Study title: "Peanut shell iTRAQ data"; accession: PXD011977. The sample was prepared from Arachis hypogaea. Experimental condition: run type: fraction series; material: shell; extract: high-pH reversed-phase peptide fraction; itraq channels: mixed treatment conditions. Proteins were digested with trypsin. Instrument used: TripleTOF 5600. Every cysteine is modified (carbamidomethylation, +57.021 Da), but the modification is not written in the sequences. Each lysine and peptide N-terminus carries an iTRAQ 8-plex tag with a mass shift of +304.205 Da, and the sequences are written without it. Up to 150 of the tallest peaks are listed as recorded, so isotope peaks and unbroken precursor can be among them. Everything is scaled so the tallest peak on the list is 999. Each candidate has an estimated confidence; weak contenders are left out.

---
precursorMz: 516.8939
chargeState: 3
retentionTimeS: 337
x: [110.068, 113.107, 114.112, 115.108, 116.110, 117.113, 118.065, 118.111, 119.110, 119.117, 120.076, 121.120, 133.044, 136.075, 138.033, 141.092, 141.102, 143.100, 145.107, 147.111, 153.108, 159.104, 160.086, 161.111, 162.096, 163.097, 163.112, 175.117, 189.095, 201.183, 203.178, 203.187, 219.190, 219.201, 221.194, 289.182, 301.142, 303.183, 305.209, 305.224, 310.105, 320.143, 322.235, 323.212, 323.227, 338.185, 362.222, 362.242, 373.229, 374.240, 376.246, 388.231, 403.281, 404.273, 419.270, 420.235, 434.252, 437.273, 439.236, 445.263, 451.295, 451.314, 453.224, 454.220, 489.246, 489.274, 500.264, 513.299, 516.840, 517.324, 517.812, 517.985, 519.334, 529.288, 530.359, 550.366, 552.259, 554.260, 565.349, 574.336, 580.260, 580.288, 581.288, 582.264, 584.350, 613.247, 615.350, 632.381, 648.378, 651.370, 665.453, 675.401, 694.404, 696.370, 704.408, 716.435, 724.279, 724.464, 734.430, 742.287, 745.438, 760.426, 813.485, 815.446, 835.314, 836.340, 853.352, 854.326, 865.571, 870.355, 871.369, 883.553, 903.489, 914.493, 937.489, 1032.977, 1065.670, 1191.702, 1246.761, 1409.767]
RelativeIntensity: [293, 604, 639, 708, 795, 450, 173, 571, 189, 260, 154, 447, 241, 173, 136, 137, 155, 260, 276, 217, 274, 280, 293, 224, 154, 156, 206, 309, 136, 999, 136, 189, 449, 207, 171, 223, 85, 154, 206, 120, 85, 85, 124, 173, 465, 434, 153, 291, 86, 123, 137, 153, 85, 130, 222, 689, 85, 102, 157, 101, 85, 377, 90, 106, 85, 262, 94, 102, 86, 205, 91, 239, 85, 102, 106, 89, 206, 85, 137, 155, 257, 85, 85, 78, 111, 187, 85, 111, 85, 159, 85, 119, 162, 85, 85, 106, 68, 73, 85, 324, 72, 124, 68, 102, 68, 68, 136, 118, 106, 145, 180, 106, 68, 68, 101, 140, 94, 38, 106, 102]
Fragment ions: [(113.107, "tag reporter"), (114.112, "tag reporter"), (115.108, "tag reporter"), (116.110, "tag reporter"), (117.113, "tag reporter"), (118.111, "tag reporter"), (119.110, "tag reporter"), (119.117, "tag reporter"), (121.120, "tag reporter"), (133.044, "imm C(cam)"), (136.075, "imm Y"), (175.117, "y1"), (338.185, "y2"), (420.235, "b1"), (580.260, "b2"), (613.247, "y4"), (724.279, "y5-H2O"), (742.287, "y5"), (870.355, "y6")]
Candidate: DCVQECDYR
ID confidence: high, 90%
Modifications: only the fixed ones
Formula: C55[13C]7H97N18[15N]O23S2
Theoretical neutral mass: 1547.6651 Da
Error: -3.4 ppm
Intensity explained: 33%
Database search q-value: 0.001